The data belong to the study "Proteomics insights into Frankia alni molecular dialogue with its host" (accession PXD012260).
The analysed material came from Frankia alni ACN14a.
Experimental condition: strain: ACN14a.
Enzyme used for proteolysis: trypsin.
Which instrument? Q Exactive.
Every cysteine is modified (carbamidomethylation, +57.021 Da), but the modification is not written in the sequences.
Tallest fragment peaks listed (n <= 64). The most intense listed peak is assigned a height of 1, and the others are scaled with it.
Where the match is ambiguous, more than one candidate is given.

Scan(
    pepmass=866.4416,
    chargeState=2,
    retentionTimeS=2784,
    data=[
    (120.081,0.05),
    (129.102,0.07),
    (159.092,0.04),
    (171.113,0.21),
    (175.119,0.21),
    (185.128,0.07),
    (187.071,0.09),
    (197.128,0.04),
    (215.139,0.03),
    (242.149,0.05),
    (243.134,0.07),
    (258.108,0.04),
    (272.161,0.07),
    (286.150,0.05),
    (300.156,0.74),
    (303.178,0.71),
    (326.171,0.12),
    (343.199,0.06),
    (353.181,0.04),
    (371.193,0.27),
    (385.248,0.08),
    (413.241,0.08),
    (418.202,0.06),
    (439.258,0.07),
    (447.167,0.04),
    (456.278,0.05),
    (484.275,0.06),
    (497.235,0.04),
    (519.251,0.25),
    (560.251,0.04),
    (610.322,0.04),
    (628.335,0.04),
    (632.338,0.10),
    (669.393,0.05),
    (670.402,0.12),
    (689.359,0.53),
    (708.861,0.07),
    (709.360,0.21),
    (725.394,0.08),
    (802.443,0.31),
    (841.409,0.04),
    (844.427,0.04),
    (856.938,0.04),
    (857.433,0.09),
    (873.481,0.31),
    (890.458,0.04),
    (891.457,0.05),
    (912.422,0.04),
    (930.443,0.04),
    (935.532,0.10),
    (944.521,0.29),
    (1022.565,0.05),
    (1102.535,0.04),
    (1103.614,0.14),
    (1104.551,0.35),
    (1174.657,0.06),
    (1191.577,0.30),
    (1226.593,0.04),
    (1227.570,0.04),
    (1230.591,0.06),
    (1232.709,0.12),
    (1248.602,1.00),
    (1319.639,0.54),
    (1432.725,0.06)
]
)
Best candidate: IGELAGSCAALGITDQR
Probability: 99%
Close rivals: n/a
Molecular formula: C71H122N22O26S; Mass error: +3.8 ppm; Matched intensity: 78%; Backbone bonds with an ion: 15 of 16; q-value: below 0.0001; Source protein: 1D-myo-inositol 2-acetamido-2-deoxy-alpha-D-glucopyranoside deacetylase 2 (mshB2, Q0RCR9); Position in protein: 63-79; Order taken from the database: I1-G2
Fragment ions:
1248.60 y12
300.16 b3
303.18 y2
1319.64 y13
689.36 y6
1104.55 y10
873.48 y8
802.44 y7
1191.58 y11
944.52 y9
371.19 internal-GELA
519.25 y4
171.11 b2
175.12 y1
632.34 y5
187.07 internal-GE
857.43 precursor-H2O++
413.24 b4
385.25 a4
272.16 a3
243.13 internal-EL
185.13 internal-LA
1432.73 y14
418.20 y3
484.28 b5
1230.59 y12-H2O
242.15 internal-LAG
286.15 y2-NH3
197.13 internal-IT-H2O
628.34 b7
912.42 b10-H2O
930.44 b10
610.32 b7-H2O
215.14 internal-IT